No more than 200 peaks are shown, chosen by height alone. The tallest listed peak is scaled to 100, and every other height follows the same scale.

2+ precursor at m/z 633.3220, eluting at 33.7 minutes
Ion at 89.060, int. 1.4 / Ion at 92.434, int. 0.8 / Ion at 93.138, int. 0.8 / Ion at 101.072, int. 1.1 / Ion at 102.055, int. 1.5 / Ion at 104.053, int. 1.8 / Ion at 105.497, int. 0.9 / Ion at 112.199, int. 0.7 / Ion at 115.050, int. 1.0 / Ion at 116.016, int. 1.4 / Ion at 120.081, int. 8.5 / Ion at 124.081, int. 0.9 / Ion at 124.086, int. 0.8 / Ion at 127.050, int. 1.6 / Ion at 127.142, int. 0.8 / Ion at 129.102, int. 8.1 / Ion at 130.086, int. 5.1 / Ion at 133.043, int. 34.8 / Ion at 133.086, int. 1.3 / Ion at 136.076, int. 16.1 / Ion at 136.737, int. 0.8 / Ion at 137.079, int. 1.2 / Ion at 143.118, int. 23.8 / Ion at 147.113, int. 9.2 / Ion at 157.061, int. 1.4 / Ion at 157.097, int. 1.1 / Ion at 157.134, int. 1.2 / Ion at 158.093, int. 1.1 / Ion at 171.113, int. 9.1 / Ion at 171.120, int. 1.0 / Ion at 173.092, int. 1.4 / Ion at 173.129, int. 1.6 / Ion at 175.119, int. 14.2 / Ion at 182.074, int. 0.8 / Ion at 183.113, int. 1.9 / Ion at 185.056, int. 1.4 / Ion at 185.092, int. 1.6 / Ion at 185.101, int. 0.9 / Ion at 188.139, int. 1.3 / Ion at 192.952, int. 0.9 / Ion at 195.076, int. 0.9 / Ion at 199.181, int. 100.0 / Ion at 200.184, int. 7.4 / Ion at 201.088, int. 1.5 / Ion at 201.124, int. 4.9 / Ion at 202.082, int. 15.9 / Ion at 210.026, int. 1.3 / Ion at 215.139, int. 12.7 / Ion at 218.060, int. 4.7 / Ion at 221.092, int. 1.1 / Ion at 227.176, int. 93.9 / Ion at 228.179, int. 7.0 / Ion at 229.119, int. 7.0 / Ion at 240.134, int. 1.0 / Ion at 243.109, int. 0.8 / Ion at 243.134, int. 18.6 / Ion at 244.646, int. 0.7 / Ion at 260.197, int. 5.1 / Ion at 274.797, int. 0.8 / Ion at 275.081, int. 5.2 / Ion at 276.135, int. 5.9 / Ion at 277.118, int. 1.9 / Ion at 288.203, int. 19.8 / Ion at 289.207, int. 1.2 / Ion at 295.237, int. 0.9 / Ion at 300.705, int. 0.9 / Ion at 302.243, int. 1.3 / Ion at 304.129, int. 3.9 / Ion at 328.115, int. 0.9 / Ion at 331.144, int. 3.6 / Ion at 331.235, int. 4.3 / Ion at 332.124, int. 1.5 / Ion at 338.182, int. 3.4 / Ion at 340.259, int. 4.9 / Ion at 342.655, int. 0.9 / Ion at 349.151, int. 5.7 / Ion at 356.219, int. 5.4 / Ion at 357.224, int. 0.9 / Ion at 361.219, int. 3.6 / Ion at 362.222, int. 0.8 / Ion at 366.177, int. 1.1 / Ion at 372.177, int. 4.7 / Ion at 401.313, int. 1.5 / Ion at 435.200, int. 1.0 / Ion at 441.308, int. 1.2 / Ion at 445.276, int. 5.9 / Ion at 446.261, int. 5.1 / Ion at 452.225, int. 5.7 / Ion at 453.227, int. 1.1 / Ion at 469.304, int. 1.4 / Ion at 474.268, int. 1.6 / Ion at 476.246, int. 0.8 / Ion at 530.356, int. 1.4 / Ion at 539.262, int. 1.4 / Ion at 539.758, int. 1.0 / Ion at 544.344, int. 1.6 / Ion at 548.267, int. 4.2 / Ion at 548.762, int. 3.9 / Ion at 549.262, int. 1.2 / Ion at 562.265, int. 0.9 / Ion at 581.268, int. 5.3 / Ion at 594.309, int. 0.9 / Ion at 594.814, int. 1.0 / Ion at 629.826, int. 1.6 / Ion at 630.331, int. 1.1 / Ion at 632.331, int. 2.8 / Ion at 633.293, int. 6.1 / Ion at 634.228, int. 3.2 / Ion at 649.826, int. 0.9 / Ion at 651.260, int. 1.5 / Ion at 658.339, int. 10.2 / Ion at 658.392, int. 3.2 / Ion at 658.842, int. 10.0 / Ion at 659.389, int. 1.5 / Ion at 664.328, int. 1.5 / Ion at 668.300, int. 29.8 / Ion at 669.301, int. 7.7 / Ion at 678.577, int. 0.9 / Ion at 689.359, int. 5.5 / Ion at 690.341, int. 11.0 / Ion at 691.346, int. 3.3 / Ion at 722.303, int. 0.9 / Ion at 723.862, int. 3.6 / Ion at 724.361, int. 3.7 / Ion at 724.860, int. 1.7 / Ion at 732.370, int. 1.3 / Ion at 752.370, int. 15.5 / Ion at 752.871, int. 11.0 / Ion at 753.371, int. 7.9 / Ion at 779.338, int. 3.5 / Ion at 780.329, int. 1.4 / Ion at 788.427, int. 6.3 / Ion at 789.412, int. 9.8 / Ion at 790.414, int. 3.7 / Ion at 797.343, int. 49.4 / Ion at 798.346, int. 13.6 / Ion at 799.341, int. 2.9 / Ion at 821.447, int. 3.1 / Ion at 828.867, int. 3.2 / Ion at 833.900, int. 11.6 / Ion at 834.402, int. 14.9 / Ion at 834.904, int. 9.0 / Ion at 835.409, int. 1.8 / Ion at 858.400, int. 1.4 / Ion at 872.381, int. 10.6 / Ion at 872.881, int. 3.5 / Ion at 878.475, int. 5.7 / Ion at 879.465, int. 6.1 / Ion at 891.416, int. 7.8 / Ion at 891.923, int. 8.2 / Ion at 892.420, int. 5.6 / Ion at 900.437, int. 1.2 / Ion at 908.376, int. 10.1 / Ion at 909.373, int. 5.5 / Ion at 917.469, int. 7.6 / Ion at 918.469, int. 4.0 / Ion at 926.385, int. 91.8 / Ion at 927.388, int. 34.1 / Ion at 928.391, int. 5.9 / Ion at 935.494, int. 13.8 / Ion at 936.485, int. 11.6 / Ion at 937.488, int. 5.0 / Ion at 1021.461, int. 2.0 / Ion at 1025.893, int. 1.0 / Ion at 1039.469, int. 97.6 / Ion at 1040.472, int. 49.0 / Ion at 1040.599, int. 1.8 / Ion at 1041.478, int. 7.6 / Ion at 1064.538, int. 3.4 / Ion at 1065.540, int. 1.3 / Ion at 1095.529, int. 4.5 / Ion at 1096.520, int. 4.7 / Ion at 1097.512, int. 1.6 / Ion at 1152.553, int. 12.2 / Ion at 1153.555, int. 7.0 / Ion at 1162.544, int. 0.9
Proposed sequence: ILIEESENYR (prob. 99%)
Calculated mass: 1264.6299 Da | Error: -0.4 ppm | Explained intensity: 57% | Backbone bonds with an ion: 9 of 9 | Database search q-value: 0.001 | Protein: Slr1243 protein (slr1243, P73770) | Position in protein: 727-736 | Protein's organism: Synechocystis sp. | Observed mass: 1264.629 Da | Residues whose order the peaks leave open: none
Ion assignments: 175.119 y1+ +R; 338.182 y2+ +Y; 452.225 y3+ +N; 581.268 y4+ +E; 668.300 y5+ +S; 797.343 y6+ +E; 926.385 y7+ +E; 1039.469 y8+ +I; 1152.553 y9+ +L; 227.176 b2+ +IL; 340.259 b3+ +I; 469.304 b4+ +E; 158.093 y1-NH3+; 435.200 y3-NH3+; 779.338 y6-H2O+; 908.376 y7-H2O+; 1021.461 y8-H2O+; 199.181 a2+; 441.308 a4+; 215.139 internal IE-CO; 243.134 internal IE; 356.219 internal LIE; 372.177 internal IEE; 102.055 Imm-E; 136.076 Imm-Y; 137.079 Imm-Y M+1; 200.184 a2+ M+1; 228.179 b2+ M+1; 357.224 internal LIE M+1; 453.227 y3+ M+1; 669.301 y5+ M+1; 798.346 y6+ M+1; 909.373 y7-H2O+ M+1; 927.388 y7+ M+1; 928.391 y7+ M+2; 1040.472 y8+ M+1; 1041.478 y8+ M+2; 1153.555 y9+ M+1

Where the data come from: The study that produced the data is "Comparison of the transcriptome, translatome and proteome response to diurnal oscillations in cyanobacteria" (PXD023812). Sample species: Synechocystis sp. PCC 6803 substr. GT-I. Recorded for this sample: strain: PCC 6803 substrain GT-I; material: cells; medium: BG-11; setting: turbidostat photobioreactor, artificial day-night light regime, 7% CO2. The protease used was trypsin. The instrument was Q Exactive HF, and the fragmentation method was HCD.